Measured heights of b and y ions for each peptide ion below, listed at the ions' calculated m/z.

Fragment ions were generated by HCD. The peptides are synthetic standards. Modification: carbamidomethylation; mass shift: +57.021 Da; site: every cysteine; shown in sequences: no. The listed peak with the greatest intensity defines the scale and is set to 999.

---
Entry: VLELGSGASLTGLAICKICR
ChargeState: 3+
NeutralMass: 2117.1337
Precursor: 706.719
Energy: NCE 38
ms2:
- [175.12, 230, "y1"]
- [213.16, 999, "b2"]
- [335.15, 156, "y2"]
- [342.20, 370, "b3"]
- [368.68, 35, "y5++"]
- [425.23, 47, "y6++"]
- [448.23, 158, "y3"]
- [460.74, 43, "y7++"]
- [517.29, 22, "y8++"]
- [545.80, 69, "y9++"]
- [576.33, 118, "y4"]
- [596.32, 106, "y10++"]
- [652.86, 63, "y11++"]
- [656.36, 23, "b7"]
- [696.38, 73, "y12++"]
- [731.90, 23, "y13++"]
- [736.36, 384, "y5"]
- [760.41, 57, "y14++"]
- [803.92, 33, "y15++"]
- [832.43, 138, "y16++"]
- [849.44, 314, "y6"]
- [888.98, 29, "y17++"]
- [920.48, 458, "y7"]
- [1033.56, 136, "y8"]
- [1090.59, 522, "y9"]
- [1191.63, 552, "y10"]
- [1304.72, 132, "y11"]
- [1391.75, 174, "y12"]
- [1462.79, 20, "y13"]

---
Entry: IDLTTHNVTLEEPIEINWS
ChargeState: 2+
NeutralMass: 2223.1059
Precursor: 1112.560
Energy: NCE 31
ms2:
- [229.12, 50, "b2"]
- [292.13, 376, "y2"]
- [342.20, 35, "b3"]
- [406.17, 152, "y3"]
- [443.25, 24, "b4"]
- [498.26, 38, "b9++"]
- [519.26, 43, "y4"]
- [554.80, 24, "b10++"]
- [619.32, 98, "b11++"]
- [681.36, 207, "b6"]
- [683.85, 152, "b12++"]
- [732.37, 191, "b13++"]
- [788.91, 67, "b14++"]
- [795.40, 475, "b7"]
- [853.44, 74, "b15++"]
- [858.44, 173, "y7"]
- [894.47, 679, "b8"]
- [909.98, 8, "b16++"]
- [967.00, 14, "b17++"]
- [987.48, 20, "y8"]
- [995.52, 353, "b9"]
- [1060.04, 34, "b18++"]
- [1108.60, 298, "b10"]
- [1237.64, 504, "b11"]
- [1366.68, 999, "b12"]
- [1463.74, 43, "b13"]
- [1576.82, 121, "b14"]
- [1705.86, 143, "b15"]
- [1818.95, 62, "b16"]
- [1932.99, 41, "b17"]

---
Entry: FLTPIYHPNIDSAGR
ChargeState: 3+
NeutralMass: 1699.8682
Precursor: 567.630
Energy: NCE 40
ms2:
- [175.12, 133, "y1"]
- [232.14, 20, "y2"]
- [261.16, 187, "b2"]
- [303.18, 31, "y3"]
- [362.21, 17, "b3"]
- [390.21, 386, "y4"]
- [415.21, 79, "y8++"]
- [483.74, 82, "y9++"]
- [505.24, 118, "y5"]
- [565.27, 30, "y10++"]
- [618.32, 81, "y6"]
- [621.81, 23, "y11++"]
- [670.34, 49, "y12++"]
- [720.87, 8, "y13++"]
- [732.36, 128, "y7"]
- [829.42, 999, "y8"]
- [966.48, 162, "y9"]
- [1129.54, 110, "y10"]
- [1242.62, 26, "y11"]

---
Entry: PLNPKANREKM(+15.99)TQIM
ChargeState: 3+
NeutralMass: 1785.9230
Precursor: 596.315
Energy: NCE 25
ms2:
- [150.06, 360, "y1"]
- [211.14, 468, "b2"]
- [263.14, 434, "y2"]
- [325.19, 479, "b3"]
- [731.88, 992, "y12++"]
- [762.90, 726, "b13++"]
- [788.90, 999, "y13++"]
- [819.44, 448, "b14++"]
- [845.44, 277, "y14++"]

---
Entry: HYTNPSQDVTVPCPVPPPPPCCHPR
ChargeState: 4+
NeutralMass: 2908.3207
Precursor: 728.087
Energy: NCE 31
ms2:
- [175.12, 163, "y1"]
- [272.17, 75, "y2"]
- [301.13, 104, "b2"]
- [350.66, 53, "b6++"]
- [373.17, 41, "y9+++"]
- [402.18, 36, "b3"]
- [405.52, 35, "y10+++"]
- [413.68, 58, "y6++"]
- [462.20, 181, "y7++"]
- [472.20, 135, "b8++"]
- [510.73, 362, "y8++"]
- [516.22, 321, "b4"]
- [559.26, 295, "y9++"]
- [572.26, 129, "b10++"]
- [607.78, 999, "y10++"]
- [657.32, 126, "y11++"]
- [700.30, 171, "b6"]
- [826.34, 232, "y6"]
- [828.36, 127, "b7"]
- [834.38, 146, "y14++"]
- [923.40, 225, "y7"]
- [943.39, 224, "b8"]
- [1020.45, 223, "y8"]
- [1042.50, 85, "b19++"]
- [1117.50, 150, "y9"]
- [1143.51, 100, "b10"]
- [1197.56, 49, "y21++"]
- [1214.56, 667, "y10"]
- [1242.57, 159, "b11"]
- [1410.68, 85, "y12"]

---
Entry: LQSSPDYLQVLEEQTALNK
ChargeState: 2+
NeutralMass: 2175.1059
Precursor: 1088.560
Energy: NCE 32
ms2:
- [147.11, 74, "y1"]
- [242.15, 999, "b2"]
- [261.16, 387, "y2"]
- [329.18, 208, "b3"]
- [374.24, 269, "y3"]
- [416.21, 75, "b4"]
- [445.28, 261, "y4"]
- [546.32, 271, "y5"]
- [674.38, 194, "y6"]
- [791.36, 80, "b7"]
- [803.43, 324, "y7"]
- [880.96, 79, "y15++"]
- [904.44, 54, "b8"]
- [924.47, 18, "y16++"]
- [932.47, 400, "y8"]
- [1032.50, 34, "b9"]
- [1045.55, 643, "y9"]
- [1131.57, 42, "b10"]
- [1144.62, 388, "y10"]
- [1272.68, 348, "y11"]
- [1385.76, 244, "y12"]
- [1548.83, 81, "y13"]
- [1663.85, 37, "y14"]
- [1760.91, 257, "y15"]
- [1847.94, 35, "y16"]
- [1934.97, 85, "y17"]

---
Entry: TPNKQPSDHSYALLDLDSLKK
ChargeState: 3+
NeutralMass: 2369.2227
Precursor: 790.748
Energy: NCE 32
ms2:
- [147.11, 683, "y1"]
- [199.11, 517, "b2"]
- [275.21, 486, "y2"]
- [313.15, 151, "b3"]
- [441.25, 206, "b4"]
- [475.32, 406, "y4"]
- [503.24, 338, "b9++"]
- [546.76, 634, "b10++"]
- [569.30, 440, "b5"]
- [628.29, 404, "b11++"]
- [663.81, 999, "b12++"]
- [703.43, 223, "y6"]
- [720.35, 679, "b13++"]
- [751.91, 216, "y13++"]
- [818.46, 788, "y7"]
- [834.40, 448, "b15++"]
- [890.95, 166, "b16++"]
- [901.47, 945, "y16++"]
- [931.55, 796, "y8"]
- [948.46, 442, "b17++"]
- [965.50, 220, "y17++"]
- [1005.47, 225, "b9"]
- [1044.63, 678, "y9"]
- [1086.57, 360, "y19++"]
- [1115.67, 567, "y10"]
- [1278.73, 406, "y11"]
- [1365.76, 520, "y12"]

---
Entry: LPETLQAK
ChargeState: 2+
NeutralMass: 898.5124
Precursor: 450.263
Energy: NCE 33
ms2:
- [147.11, 760, "y1"]
- [211.14, 714, "b2"]
- [218.15, 108, "y2"]
- [230.15, 109, "y4++"]
- [340.19, 71, "b3"]
- [393.72, 999, "y7++"]
- [459.29, 94, "y4"]
- [560.34, 258, "y5"]
- [689.38, 371, "y6"]
- [786.44, 324, "y7"]

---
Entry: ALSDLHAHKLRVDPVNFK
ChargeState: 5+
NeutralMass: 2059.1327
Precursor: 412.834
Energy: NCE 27
ms2:
- [147.11, 220, "y1"]
- [185.13, 193, "b2"]
- [254.15, 7, "y4++"]
- [272.16, 11, "b3"]
- [294.18, 187, "y2"]
- [302.68, 18, "y5++"]
- [387.19, 14, "b4"]
- [405.91, 38, "y10+++"]
- [408.22, 424, "y3"]
- [447.93, 13, "b12+++"]
- [451.60, 37, "y11+++"]
- [475.28, 72, "y12+++"]
- [486.27, 60, "b13+++"]
- [487.77, 21, "y8++"]
- [500.27, 13, "b5"]
- [507.29, 35, "y4"]
- [520.96, 458, "y13+++"]
- [544.32, 122, "y9++"]
- [558.66, 537, "y14+++"]
- [597.00, 671, "y15+++"]
- [604.35, 635, "y5"]
- [608.36, 109, "y10++"]
- [626.01, 999, "y16+++"]
- [676.89, 82, "y11++"]
- [712.41, 163, "y12++"]
- [728.90, 44, "b13++"]
- [777.43, 21, "b14++"]
- [780.94, 46, "y13++"]
- [957.52, 9, "b17++"]

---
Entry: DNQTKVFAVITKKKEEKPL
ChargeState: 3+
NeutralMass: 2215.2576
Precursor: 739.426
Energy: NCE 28
ms2:
- [229.15, 999, "y2"]
- [230.08, 81, "b2"]
- [357.25, 59, "y3"]
- [358.14, 65, "b3"]
- [436.27, 21, "y7++"]
- [452.73, 20, "b8++"]
- [459.18, 77, "b4"]
- [486.29, 44, "y4"]
- [500.31, 21, "y8++"]
- [550.84, 69, "y9++"]
- [587.28, 26, "b5"]
- [607.38, 42, "y10++"]
- [615.33, 21, "y5"]
- [686.35, 71, "b6"]
- [692.43, 30, "y12++"]
- [737.42, 61, "b13++"]
- [743.43, 79, "y6"]
- [765.97, 130, "y13++"]
- [801.47, 55, "b14++"]
- [815.50, 128, "y14++"]
- [833.42, 36, "b7"]
- [865.99, 68, "b15++"]
- [871.52, 106, "y7"]
- [879.55, 98, "y15++"]
- [904.45, 83, "b8"]
- [930.07, 134, "y16++"]
- [994.10, 41, "y17++"]
- [994.56, 494, "b17++"]
- [999.62, 38, "y8"]
- [1003.52, 78, "b9"]
- [1100.67, 57, "y9"]
- [1116.60, 23, "b10"]
- [1213.75, 23, "y10"]